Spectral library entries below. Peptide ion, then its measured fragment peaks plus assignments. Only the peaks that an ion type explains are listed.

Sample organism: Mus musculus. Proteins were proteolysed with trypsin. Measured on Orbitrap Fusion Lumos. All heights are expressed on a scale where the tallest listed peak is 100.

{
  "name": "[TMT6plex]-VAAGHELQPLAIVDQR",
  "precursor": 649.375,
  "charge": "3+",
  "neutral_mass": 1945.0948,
  "MZ": [175.120, 183.150, 211.145, 230.171, 282.182, 286.152, 301.245, 303.179, 329.240, 333.201, 395.267, 397.723, 400.277, 454.265, 471.314, 517.275, 518.295, 528.336, 630.359, 637.401, 665.396, 701.396, 766.444, 794.438, 814.481, 907.523, 911.533, 1022.568, 1039.592],
  "i": [13, 13, 10, 11, 19, 10, 5, 76, 9, 66, 7, 66, 10, 11, 18, 5, 6, 100, 6, 10, 16, 14, 4, 12, 8, 4, 40, 5, 4],
  "label": ["y1", "int(PL-CO)", "int(PL)", "tag ion", "int(PLA)", "y2-NH3", "a1", "y2", "b1", "b5++", "int(PLAI)", "b6++", "b2", "b7++", "b3", "y4", "b8++", "b4", "y5", "a5", "b5", "y6", "a6", "b6", "y7", "b7", "y8", "y9-NH3", "y9"]
}
Chance of being right: 99%

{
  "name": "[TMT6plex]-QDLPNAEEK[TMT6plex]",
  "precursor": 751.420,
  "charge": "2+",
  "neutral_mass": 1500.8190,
  "MZ": [212.103, 230.171, 283.140, 330.234, 358.229, 376.276, 412.183, 473.256, 505.319, 541.225, 558.345, 586.340, 634.361, 705.399, 797.435, 819.443, 840.477, 868.472, 916.493, 997.515, 1029.577, 1144.601],
  "i": [5, 62, 4, 15, 17, 27, 4, 100, 16, 3, 10, 25, 10, 9, 8, 5, 4, 5, 33, 4, 11, 4],
  "label": ["int(PN)", "tag ion", "int(PNA)", "a1", "b1", "y1", "int(PNAE)", "b2", "y2", "int(PNAEE)", "a3", "b3", "y3", "y4", "b5", "y5", "a6", "b6", "y6", "b7", "y7", "y8"]
}
Chance of being right: 99%

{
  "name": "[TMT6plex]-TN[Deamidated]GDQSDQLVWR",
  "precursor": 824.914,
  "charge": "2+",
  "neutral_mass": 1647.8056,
  "MZ": [158.093, 159.092, 175.119, 230.170, 244.093, 286.156, 303.223, 331.125, 331.218, 344.172, 361.199, 443.240, 446.245, 460.266, 503.267, 618.294, 701.410, 746.352, 948.411, 1031.526, 1048.474, 1076.469, 1161.559, 1189.551, 1203.573],
  "i": [22, 32, 100, 90, 16, 11, 17, 13, 22, 33, 22, 11, 45, 9, 11, 62, 76, 27, 69, 38, 16, 46, 12, 17, 44],
  "label": ["y1-NH3", "immonium W", "y1", "tag ion", "int(DQ)", "int(VW)", "a1", "int(DQS)", "b1", "y2-NH3", "y2", "y3-NH3", "b2", "y3", "b3", "b4", "y5", "b5", "b7", "y8", "a8", "b8", "a9", "b9", "y10"]
}
Chance of being right: 99%

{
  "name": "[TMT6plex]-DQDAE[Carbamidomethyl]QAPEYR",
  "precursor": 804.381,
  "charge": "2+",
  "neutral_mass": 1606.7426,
  "MZ": [136.076, 158.092, 175.119, 230.170, 321.156, 338.182, 345.197, 547.251, 564.278, 588.282, 659.320, 845.383, 973.442, 1020.474],
  "i": [28, 15, 64, 100, 14, 29, 22, 8, 8, 39, 21, 16, 13, 15],
  "label": ["immonium Y", "y1-NH3", "y1", "tag ion", "y2-NH3", "y2", "b1", "y4-NH3", "y4", "b3", "b4", "b5", "b6", "y8"]
}
Chance of being right: 90%

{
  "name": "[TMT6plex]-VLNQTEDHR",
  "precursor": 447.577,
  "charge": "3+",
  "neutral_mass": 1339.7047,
  "MZ": [156.593, 157.109, 158.093, 175.120, 225.099, 230.171, 253.094, 269.623, 294.168, 295.152, 301.245, 312.179, 329.240, 414.329, 427.206, 442.324, 528.372, 538.238, 556.249, 556.367, 657.297, 684.426, 768.329],
  "i": [7, 3, 6, 44, 3, 42, 5, 3, 10, 7, 36, 100, 98, 7, 7, 51, 6, 7, 9, 34, 8, 4, 3],
  "label": ["y2++", "y1-H2O", "y1-NH3", "y1", "int(DH-CO)", "tag ion", "int(DH)", "y4-H2O++", "y2-H2O", "y2-NH3", "a1", "y2", "b1", "a2", "y3", "b2", "a3", "y4-H2O", "y4", "b3", "y5", "b4", "y6-NH3"]
}
Chance of being right: 99%

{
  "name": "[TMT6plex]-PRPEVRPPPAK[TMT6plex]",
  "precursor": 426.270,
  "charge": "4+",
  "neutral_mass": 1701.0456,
  "MZ": [230.171, 242.166, 321.214, 355.214, 376.277, 404.748, 447.313, 466.298, 474.286, 482.273, 522.812, 544.367, 610.372, 641.420, 692.394, 738.472],
  "i": [62, 13, 13, 28, 33, 13, 34, 10, 100, 9, 13, 42, 14, 12, 7, 11],
  "label": ["tag ion", "b2++", "y4++", "b4++", "y1", "b5++", "y2", "b2-NH3", "b6-NH3++", "int(RPEV)", "b7-NH3++", "y3", "y9++", "y4", "b4-NH3", "y5"]
}
Chance of being right: 99%